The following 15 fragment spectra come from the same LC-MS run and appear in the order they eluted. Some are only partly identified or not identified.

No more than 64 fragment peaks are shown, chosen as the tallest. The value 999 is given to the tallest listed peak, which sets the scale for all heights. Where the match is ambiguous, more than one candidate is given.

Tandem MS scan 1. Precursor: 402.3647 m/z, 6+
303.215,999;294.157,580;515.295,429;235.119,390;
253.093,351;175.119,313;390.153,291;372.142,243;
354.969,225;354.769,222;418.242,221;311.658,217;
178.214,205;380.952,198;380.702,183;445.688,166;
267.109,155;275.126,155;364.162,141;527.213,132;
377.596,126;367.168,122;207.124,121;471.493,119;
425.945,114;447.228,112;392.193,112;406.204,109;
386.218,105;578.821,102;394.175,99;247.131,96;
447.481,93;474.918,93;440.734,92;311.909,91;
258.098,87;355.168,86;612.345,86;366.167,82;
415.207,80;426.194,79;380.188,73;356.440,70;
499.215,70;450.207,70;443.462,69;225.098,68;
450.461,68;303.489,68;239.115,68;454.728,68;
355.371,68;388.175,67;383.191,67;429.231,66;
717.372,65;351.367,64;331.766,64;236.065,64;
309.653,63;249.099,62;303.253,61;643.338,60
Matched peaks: 175.119 y1 +R, 303.215 y2 +K, 418.242 y3 +D, 515.295 y4 +P, 612.345 y5 +P, 578.821 y10++, 386.218 y10+++, 643.338 y11++ +E, 429.231 y11+++, 474.918 y12+++ +H, 383.191 y19^6, 253.093 b2 +DH, 390.153 b3 +H, 527.213 b4 +H, 445.688 b7++ +PHE, 372.142 b3-H2O, 225.098 a2, 499.215 a4, 364.162 internal-PHE
Candidate: DHHHPHEPHEHGRPPPPDKR
Chance of being right: 0.99
Alternatives: none close
Modifications: none
Elemental formula: C104H149N39O29
Mass error: +2.6 ppm
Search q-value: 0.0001

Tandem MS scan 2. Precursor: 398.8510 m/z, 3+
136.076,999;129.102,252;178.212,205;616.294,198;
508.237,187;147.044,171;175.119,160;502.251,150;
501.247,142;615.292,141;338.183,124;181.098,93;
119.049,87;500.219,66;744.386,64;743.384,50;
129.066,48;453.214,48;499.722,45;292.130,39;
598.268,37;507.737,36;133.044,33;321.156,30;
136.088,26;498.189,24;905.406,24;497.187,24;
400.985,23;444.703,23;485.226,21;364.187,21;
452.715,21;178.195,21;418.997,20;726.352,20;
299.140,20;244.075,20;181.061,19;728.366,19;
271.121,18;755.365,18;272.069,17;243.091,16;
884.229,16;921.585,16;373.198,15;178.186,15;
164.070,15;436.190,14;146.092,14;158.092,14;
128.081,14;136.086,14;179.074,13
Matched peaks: 175.119 y1 +R, 338.183 y2 +Y, 501.247 y3 +Y, 615.292 y4 +N, 743.384 y5 +K, 292.130 b2 +YQ, 158.092 y1-NH3, 321.156 y2-NH3, 598.268 y4-NH3, 726.352 y5-NH3, 133.044 immonium C(cam), 136.076 immonium Y
Candidate: YQC[+57.0215]KNYYR
Chance of being right: 0.99
Alternatives: none close
Modifications: carbamidomethylation on C3
Elemental formula: C53H75N15O15S
Mass error: +2.0 ppm
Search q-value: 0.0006

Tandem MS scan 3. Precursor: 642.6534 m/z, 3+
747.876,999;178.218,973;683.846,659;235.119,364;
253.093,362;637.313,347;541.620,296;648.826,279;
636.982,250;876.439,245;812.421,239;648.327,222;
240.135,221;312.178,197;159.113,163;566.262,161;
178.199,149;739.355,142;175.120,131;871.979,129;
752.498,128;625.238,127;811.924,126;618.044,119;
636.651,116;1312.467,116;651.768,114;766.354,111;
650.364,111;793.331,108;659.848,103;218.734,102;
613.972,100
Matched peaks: 175.120 y1 +R, 648.327 y12++, 683.846 y13++ +A, 747.876 y14++ +Q, 811.924 y15++ +K, 541.620 y15+++, 876.439 y16++ +E, 739.355 y14-NH3++, 636.651 precursor-H2O+++, 636.982 precursor-NH3+++, 637.313 precursor-NH3+++ iso1, 648.826 y12++ iso1, 812.421 y15++ iso1
Candidate: SSEKQASSNSLRGQGSFR
Chance of being right: 0.90
Alternatives: none close
Modifications: none
Elemental formula: C77H128N28O30
Mass error: +1.7 ppm
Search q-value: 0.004

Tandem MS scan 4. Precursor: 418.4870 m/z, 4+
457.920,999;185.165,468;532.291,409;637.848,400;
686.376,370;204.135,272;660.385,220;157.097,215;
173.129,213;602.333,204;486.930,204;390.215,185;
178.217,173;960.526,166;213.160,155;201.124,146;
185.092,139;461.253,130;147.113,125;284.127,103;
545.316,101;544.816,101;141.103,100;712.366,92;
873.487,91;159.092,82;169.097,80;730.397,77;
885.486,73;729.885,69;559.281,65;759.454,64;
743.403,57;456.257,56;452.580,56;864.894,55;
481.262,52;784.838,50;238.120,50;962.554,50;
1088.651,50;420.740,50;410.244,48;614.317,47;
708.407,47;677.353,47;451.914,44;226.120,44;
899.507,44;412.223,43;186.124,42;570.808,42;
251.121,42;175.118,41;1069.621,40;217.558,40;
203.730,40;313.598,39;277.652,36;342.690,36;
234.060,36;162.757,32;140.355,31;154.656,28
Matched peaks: 147.113 y1 +K, 204.135 y2 +G, 390.215 y3 +W, 461.253 y4 +A, 532.291 y5 +A, 660.385 y6 +K, 759.454 y7 +V, 960.526 y9 +SN, 544.816 y10++ +K, 602.333 y11++ +D, 637.848 y12++ +A, 686.376 y13++ +P, 457.920 y13+++, 729.885 y14++ +S, 486.930 y14+++, 213.160 b2 +VL, 186.124 y2-H2O, 185.165 a2, 141.103 internal-PA-CO, 157.097 internal-SP-CO, 169.097 internal-PA, 173.129 internal-LS-CO, 185.092 internal-SP, 201.124 internal-LS, 284.127 internal-PAD, 412.223 internal-PADK, 159.092 immonium W, 545.316 y10++ iso1
Candidate: VLSPADKSNVKAAWGK
Chance of being right: 0.99
Alternatives: none close
Modifications: none
Elemental formula: C75H123N21O22
Mass error: +2.2 ppm
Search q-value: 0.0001

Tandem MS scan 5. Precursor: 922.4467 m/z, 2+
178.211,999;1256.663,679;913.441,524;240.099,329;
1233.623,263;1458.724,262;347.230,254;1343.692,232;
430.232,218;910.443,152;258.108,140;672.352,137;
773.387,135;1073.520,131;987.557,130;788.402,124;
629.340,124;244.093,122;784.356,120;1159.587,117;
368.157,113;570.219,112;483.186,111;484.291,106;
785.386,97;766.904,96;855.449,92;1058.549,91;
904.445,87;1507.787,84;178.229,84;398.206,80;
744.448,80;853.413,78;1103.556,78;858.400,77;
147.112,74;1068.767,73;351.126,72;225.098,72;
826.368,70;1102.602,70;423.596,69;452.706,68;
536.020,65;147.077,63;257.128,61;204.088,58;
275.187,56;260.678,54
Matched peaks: 147.112 y1 +K, 347.230 y3 +SL, 484.291 y4 +H, 744.448 y6 +FL, 987.557 y8 +KD, 1102.602 y9 +D, 1256.663 y11 +PG, 1343.692 y12 +S, 672.352 y12++, 1458.724 y13 +D, 258.108 b2 +EQ, 785.386 y14-NH3++, 240.099 b2-H2O, 368.157 b3-H2O, 483.186 b4-H2O, 570.219 b5-H2O, 913.441 precursor-H2O++, 225.098 internal-HS, 244.093 internal-QD, 398.206 internal-PGDK
Candidate: EQQDSPGDKDFLHSLK
Chance of being right: 0.99
Alternatives: none close
Modifications: none
Elemental formula: C79H122N22O29
Mass error: +2.2 ppm
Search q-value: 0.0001

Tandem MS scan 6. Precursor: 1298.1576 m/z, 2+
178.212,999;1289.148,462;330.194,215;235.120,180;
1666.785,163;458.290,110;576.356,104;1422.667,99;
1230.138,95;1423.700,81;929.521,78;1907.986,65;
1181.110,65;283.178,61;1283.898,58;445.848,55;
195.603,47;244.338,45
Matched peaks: 576.356 y5, 1422.667 y13, 1666.785 y15 +PF, 1181.110 y21++, 235.120 b2 +HP, 929.521 b8, 330.194 b3-H2O, 458.290 b4-H2O, 1289.148 precursor-H2O++, 283.178 internal-PGK
Candidate: HPLKPDIQPFPQSASESC[+57.0215]PGKFK
Chance of being right: 0.60
Alternatives: none close

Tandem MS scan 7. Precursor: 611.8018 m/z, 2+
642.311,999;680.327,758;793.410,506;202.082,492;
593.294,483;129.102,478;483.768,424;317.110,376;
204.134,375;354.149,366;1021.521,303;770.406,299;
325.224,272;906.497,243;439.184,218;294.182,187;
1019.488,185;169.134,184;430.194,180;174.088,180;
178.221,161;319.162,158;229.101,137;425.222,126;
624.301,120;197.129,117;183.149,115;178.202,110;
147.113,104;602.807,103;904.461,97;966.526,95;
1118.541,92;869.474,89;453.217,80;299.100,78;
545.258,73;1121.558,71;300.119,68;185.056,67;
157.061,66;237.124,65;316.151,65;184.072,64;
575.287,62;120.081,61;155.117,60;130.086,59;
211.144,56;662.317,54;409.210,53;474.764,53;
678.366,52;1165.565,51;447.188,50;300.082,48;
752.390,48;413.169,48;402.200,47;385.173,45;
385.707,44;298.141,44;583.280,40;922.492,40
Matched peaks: 147.113 y1 +K, 294.182 y2 +F, 409.210 y3 +D, 593.294 y5 +PS, 680.327 y6 +S, 793.410 y7 +L, 906.497 y8 +L, 1021.521 y9 +D, 202.082 b2 +NS, 317.110 b3 +D, 430.194 b4 +L, 129.102 y1-H2O, 130.086 y1-NH3, 575.287 y5-H2O, 662.317 y6-H2O, 184.072 b2-H2O, 185.056 b2-NH3, 299.100 b3-H2O, 300.082 b3-NH3, 413.169 b4-NH3, 174.088 a2, 402.200 a4, 298.141 internal-SDL-H2O, 300.119 internal-PSD, 316.151 internal-SDL, 447.188 internal-PSDF, 120.081 immonium F
Candidate: NSDLLSPSDFK
Chance of being right: 0.99
Alternatives: none close
Modifications: none
Elemental formula: C53H83N13O20
Mass error: +1.1 ppm
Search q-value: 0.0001

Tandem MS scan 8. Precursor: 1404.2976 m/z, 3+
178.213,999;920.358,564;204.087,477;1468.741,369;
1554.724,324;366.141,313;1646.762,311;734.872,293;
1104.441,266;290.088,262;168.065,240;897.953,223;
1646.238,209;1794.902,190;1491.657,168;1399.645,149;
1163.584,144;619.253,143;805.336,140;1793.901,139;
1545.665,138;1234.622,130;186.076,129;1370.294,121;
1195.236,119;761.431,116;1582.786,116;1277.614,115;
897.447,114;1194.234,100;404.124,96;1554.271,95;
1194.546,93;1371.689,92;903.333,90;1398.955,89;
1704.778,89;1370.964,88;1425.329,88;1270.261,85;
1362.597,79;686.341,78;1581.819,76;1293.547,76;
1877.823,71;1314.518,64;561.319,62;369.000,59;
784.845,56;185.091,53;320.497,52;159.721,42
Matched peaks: 761.431 y6, 1163.584 y9 +SWE, 1234.622 y10 +A, 1371.689 y11 +H, 686.341 y11++, 1468.741 y12 +P, 734.872 y12++, 1581.819 y13 +I, 1793.901 y15 +PD, 897.447 y15++, 404.124 b4, 619.253 b6 +SK, 805.336 b7 +W, 920.358 b8 +D, 1104.441 b10 +PS, 903.333 b8-NH3, 897.953 y15++ iso1, 1794.902 y15 iso1
Candidate: C[+57.0215]GADSKWDPSPPAC[+57.0215]EPSSC[+57.0215]TNLPDIPHASWETYPRPK
Chance of being right: 0.90
Alternatives: none close
Modifications: carbamidomethylation on C1, carbamidomethylation on C14 and carbamidomethylation on C19
Elemental formula: C182H268N50O60S3
Mass error: +2.2 ppm
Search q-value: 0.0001

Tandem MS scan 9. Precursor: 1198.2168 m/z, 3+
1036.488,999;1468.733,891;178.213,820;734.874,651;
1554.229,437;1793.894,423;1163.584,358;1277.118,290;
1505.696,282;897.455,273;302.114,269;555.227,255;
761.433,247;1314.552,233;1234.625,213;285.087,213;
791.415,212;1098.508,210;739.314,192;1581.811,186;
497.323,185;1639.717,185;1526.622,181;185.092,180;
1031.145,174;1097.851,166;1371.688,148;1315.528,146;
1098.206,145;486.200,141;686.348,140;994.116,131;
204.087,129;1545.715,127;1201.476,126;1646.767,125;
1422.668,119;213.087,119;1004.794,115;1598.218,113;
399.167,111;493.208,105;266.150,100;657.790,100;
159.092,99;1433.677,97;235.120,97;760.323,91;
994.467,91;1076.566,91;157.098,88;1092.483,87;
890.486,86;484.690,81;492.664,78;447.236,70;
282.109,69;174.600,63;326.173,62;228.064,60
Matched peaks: 497.323 y4, 761.433 y6 +TY, 890.486 y7 +E, 1076.566 y8 +W, 1163.584 y9 +S, 1234.625 y10 +A, 1371.688 y11 +H, 686.348 y11++, 1468.733 y12 +P, 734.874 y12++, 1581.811 y13 +I, 791.415 y13++, 1793.894 y15 +PD, 897.455 y15++, 1277.118 y22++, 1505.696 y26++, 1554.229 y27++ +P, 1097.851 y29+++ +PS, 302.114 b2 +WD, 399.167 b3 +P, 486.200 b4 +S, 1545.715 y27-NH3++, 157.098 internal-PS-CO, 185.092 internal-PS, 213.087 internal-DP, 235.120 internal-PH, 266.150 internal-PPA, 326.173 internal-LPD, 555.227 internal-PPAC[+57.0215]E, 159.092 immonium W
Candidate: WDPSPPAC[+57.0215]EPSSC[+57.0215]TNLPDIPHASWETYPRPK
Chance of being right: 0.99
Alternatives: none close
Modifications: carbamidomethylation on C8 and carbamidomethylation on C13
Elemental formula: C159H230N42O50S2
Mass error: +2.7 ppm
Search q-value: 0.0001

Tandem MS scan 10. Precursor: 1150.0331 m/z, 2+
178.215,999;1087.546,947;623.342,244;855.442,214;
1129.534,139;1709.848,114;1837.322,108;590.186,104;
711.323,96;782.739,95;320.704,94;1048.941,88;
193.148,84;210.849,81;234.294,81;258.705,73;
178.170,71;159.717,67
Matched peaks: 1087.546 y9, 1709.848 y15, 855.442 y15++, 590.186 b5, 623.342 internal-PPSILD
Candidate: C[+57.0215]ADDQPPSILDPPDQVQFEK
Chance of being right: 0.60
Alternatives: none close

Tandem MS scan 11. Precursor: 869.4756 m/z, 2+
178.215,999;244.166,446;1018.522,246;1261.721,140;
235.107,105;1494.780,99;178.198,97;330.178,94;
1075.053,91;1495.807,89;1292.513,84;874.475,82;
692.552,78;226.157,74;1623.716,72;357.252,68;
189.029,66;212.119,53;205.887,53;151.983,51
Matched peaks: 244.166 y2 +PK, 357.252 y3 +L, 1261.721 y11, 235.107 b2 +FS, 1494.780 b13, 226.157 y2-H2O, 330.178 b3-H2O
Candidate: FSIEGSYQLDKILPK
Chance of being right: 0.90
Alternatives: none close
Modifications: none
Elemental formula: C81H128N18O24
Mass error: +1.0 ppm
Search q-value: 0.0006

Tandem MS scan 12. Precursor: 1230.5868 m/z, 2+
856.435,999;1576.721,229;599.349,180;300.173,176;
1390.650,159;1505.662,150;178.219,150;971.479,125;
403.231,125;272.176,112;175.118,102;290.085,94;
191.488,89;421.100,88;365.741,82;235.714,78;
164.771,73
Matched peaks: 175.118 y1 +R, 403.231 y3 +LD, 599.349 y5 +PV, 856.435 y7 +PC[+57.0215], 971.479 y8 +D, 1390.650 y12, 1505.662 y13 +D, 1576.721 y14 +A, 300.173 b2 +WL, 272.176 a2
Candidate: WLLSQQQADGSFQDPC[+57.0215]PVLDR
Chance of being right: 0.90
Alternatives: none close
Modifications: carbamidomethylation on C16
Elemental formula: C107H162N30O35S
Mass error: +2.1 ppm
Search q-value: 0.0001

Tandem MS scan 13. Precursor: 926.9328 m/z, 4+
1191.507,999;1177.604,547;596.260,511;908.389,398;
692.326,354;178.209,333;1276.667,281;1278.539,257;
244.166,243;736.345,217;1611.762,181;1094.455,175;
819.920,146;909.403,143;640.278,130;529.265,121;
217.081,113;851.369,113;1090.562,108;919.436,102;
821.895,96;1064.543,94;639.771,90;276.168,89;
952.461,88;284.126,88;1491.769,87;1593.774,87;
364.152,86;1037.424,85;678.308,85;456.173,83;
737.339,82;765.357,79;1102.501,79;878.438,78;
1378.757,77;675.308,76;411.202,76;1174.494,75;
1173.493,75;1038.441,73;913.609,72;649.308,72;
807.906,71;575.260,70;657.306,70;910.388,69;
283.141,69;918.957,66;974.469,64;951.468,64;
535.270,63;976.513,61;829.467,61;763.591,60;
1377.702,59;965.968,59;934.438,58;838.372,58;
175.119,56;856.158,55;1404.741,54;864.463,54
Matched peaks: 175.119 y1 +R, 276.168 y2 +T, 535.270 y4 +C[+57.0215]V, 649.308 y5 +N, 736.345 y6 +S, 851.369 y7 +D, 908.389 y8 +G, 1037.424 y9 +E, 1094.455 y10 +G, 1191.507 y11 +P, 596.260 y11++, 1278.539 y12 +S, 639.771 y12++, 529.265 b5, 692.326 b6 +Y, 974.469 b9 +PGQ, 1102.501 b10 +Q, 765.357 b13++ +YTY, 821.895 b14++ +L, 878.438 b15++ +L, 1173.493 y11-H2O, 1174.494 y11-NH3, 910.388 y17-NH3++, 675.308 b6-NH3, 283.141 internal-PGQ, 284.126 internal-PGE, 411.202 internal-PGQQ, 456.173 internal-PGEGD, 640.278 y12++ iso1
Candidate: ADDKVYPGQQYTYLLLATEEQSPGEGDSNC[+57.0215]VTR
Chance of being right: 0.99
Alternatives: none close
Modifications: carbamidomethylation on C30
Elemental formula: C158H242N42O59S
Mass error: +2.0 ppm
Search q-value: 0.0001

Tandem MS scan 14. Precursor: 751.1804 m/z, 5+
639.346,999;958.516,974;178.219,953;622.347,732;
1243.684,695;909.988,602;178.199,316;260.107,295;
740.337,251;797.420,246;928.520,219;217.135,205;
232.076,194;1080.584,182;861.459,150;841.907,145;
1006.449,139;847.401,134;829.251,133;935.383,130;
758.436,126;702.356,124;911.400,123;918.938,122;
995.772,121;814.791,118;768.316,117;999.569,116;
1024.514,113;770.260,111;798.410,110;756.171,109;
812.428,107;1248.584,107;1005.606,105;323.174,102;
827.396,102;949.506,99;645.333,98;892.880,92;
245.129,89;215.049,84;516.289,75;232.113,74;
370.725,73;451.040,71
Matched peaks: 812.428 y6, 797.420 y13++, 861.459 y15++ +GA, 909.988 y16++ +P, 958.516 y17++ +P, 639.346 y17+++, 1080.584 y19++ +PF, 232.076 b2 +AC[+57.0215], 1006.449 b9, 740.337 b14++, 918.938 b17++ +LPF, 949.506 y17-H2O++, 323.174 internal-PPGA
Candidate: AC[+57.0215]PSHQPDISSGLELPFPPGAPTLDNIKNIC[+57.0215]HLR
Chance of being right: 0.90
Alternatives: none close
Modifications: carbamidomethylation on C2 and carbamidomethylation on C31
Elemental formula: C164H259N47O50S2
Mass error: +1.2 ppm
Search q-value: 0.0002
Probable second peptide in the scan: VC[+57.0215]PFAGILENGAVR (2+, m/z 751.89): 260.107 b2, 516.289 y5, 645.333 y6, 928.520 y9, 999.569 y10, 1243.684 y12

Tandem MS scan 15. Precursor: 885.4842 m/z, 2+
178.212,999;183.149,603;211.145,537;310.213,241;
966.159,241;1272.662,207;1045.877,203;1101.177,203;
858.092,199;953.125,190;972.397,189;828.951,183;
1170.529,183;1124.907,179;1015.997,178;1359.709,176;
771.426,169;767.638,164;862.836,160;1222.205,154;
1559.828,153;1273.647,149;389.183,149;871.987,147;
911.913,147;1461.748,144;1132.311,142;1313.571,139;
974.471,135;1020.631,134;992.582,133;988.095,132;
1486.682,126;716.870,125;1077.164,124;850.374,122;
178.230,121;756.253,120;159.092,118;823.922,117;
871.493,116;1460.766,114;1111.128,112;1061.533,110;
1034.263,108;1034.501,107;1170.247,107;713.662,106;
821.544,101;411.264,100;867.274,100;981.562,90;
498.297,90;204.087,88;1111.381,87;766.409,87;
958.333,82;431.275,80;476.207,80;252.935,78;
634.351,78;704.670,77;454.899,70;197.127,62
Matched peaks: 1460.766 y12, 1559.828 y13 +V, 828.951 y14++ +P, 211.145 b2 +LP, 310.213 b3 +V, 871.493 b8, 1272.662 y10-NH3, 771.426 y13-H2O++, 183.149 a2
Candidate: LPVNGFRSYVDLYVK
Chance of being right: 0.90
Alternatives: none close
Modifications: none
Elemental formula: C84H128N20O22
Mass error: +1.5 ppm
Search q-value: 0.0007

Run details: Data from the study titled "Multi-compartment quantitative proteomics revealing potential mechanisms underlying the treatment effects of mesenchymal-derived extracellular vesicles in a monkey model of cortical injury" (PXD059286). organism=Macaca mulatta. Recorded for this sample: material: depleted plasma; health: cortical injury of primary motor cortex; time: 14 days after injury (before second infusion). Digested with trypsin. Acquisition: HCD on Orbitrap Fusion Lumos.